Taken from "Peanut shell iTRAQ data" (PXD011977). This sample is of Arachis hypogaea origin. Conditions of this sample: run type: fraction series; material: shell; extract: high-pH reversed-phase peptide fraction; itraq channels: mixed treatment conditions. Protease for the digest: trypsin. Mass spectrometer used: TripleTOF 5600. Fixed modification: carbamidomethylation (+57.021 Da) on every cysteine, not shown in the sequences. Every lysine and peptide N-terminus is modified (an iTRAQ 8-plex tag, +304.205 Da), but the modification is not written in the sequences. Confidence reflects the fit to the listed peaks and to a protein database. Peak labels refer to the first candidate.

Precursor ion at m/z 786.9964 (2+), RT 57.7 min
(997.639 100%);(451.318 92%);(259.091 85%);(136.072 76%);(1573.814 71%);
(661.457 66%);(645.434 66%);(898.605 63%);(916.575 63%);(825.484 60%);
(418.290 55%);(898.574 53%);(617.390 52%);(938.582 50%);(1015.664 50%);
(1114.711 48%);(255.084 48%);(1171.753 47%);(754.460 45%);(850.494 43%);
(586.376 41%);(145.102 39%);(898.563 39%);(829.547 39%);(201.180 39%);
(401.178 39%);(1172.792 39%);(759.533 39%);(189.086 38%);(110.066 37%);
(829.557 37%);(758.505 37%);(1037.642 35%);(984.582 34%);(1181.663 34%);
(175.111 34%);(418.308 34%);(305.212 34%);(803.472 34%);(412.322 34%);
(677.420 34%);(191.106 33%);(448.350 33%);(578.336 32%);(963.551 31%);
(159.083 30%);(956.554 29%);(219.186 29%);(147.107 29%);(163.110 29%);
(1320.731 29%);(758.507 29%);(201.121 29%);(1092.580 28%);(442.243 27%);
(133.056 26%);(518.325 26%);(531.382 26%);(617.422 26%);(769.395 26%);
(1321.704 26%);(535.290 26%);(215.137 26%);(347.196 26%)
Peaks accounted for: 305.212: cleaved tag, 418.290: b1, 531.382: b2, 617.422: a3, 645.434: b3, 758.507: b4, 829.547: b5, 898.563: b6-H2O, 916.575: b6, 997.639: b7-H2O, 1015.664: b7, 1114.711: b8, 1171.753: b9
Candidates:
- IINIASVVGLVGN (very strong, 98%)
Modified residues: only the fixed ones
Calculated monoisotopic mass: 1571.9553 Da
Precursor mass error: +14.5 ppm
Share of listed intensity explained: 23%
Observed mass: 1571.978 Da